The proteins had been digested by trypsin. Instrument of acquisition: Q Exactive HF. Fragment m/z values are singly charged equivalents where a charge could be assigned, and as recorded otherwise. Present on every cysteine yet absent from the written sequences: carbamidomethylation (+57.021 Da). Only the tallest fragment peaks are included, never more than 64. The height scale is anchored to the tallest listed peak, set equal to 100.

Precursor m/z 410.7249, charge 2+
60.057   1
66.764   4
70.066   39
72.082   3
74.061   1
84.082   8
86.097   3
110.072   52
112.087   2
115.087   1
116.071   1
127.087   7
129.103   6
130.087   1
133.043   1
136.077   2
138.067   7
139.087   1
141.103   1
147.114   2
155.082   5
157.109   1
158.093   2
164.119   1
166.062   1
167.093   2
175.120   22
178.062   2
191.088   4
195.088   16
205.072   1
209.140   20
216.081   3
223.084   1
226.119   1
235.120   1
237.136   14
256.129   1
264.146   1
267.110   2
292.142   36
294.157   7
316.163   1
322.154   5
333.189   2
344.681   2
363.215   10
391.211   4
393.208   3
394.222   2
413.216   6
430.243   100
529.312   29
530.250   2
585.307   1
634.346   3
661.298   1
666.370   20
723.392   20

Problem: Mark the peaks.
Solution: 175.120 y1 +R | 333.189 y3 +SA | 430.243 y4 +P | 529.312 y5 +V | 666.370 y6 +H | 723.392 y7 +G | 155.082 b2 +PG | 292.142 b3 +H | 391.211 b4 +V | 157.109 y1-H2O | 158.093 y1-NH3 | 316.163 y3-NH3 | 413.216 y4-NH3 | 127.087 a2 | 264.146 a3 | 363.215 a4 | 167.093 internal GH-CO | 195.088 internal GH | 209.140 internal HV-CO | 237.136 internal HV | 256.129 internal PSA | 294.157 internal GHV | 70.066 imm P | 72.082 imm V | 110.072 imm H | 112.087 imm R-NH3

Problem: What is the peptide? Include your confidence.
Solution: PGHVPSAR - firm

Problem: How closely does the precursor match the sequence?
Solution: Calculated m/z: 410.7248; error: +0.1 ppm.

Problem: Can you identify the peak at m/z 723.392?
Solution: It is y7 at m/z 723.392: the last 7 residues (GHVPSAR), charge 1+.